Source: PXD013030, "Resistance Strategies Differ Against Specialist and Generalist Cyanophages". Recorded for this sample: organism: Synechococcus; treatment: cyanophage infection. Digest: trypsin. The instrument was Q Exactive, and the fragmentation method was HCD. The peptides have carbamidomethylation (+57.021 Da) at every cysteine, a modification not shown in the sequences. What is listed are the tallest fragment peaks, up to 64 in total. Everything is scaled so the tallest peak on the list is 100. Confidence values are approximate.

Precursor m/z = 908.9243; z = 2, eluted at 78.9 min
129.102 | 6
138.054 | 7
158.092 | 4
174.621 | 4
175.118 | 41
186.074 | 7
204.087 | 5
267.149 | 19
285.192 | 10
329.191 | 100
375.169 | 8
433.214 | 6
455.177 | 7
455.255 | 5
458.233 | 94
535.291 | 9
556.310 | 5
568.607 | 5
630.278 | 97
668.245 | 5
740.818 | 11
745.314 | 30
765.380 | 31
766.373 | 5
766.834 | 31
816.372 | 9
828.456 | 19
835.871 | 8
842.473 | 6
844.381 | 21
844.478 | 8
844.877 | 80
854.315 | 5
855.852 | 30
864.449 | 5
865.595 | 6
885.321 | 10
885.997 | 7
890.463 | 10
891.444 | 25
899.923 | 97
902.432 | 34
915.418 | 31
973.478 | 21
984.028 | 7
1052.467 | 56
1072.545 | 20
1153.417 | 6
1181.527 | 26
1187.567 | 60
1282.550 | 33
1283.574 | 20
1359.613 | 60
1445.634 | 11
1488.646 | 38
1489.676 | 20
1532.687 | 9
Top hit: KGVSYTEHAVDGDEPGR
Est. probability: 0.99
Mods: none
Molecular formula: C76H117N23O29
Precursor error: -2.6 ppm
Share of listed intensity explained: 79%
Bonds covered: 14 of 16
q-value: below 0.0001
Order taken from the database: G12-D13, P15-G16
Ions assigned:
y1-NH3: 158.092
y1: 175.118
b3: 285.192
y3: 329.191
y4: 458.233
b5: 535.291
y6: 630.278
y7: 745.314
b7: 765.380
y14^2+: 766.834
y15^2+: 816.372
y16-H2O^2+: 835.871
y8: 844.381
y16^2+: 844.877
parent-H2O^2+: 899.923
b8: 902.432
y9: 915.418
b9: 973.478
y10: 1052.467
b10: 1072.545
y11: 1181.527
b11: 1187.567
y12: 1282.550
b13: 1359.613
y13: 1445.634
b14: 1488.646
y14: 1532.687